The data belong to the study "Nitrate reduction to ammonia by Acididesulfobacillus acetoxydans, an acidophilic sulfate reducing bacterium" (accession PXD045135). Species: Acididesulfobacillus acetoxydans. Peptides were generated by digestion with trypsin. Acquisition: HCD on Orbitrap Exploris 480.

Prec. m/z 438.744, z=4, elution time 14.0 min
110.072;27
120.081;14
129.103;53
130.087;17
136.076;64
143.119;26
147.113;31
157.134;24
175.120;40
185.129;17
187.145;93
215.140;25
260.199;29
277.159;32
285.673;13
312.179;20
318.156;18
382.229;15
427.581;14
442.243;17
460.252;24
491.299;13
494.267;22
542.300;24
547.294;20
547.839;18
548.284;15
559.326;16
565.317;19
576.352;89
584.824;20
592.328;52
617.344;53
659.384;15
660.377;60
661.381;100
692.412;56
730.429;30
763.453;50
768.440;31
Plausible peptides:
  IKQEIGSASLDQGLHR - 60%
Assignments: y1 (175.12); y2 (312.18); Imm-H (110.07)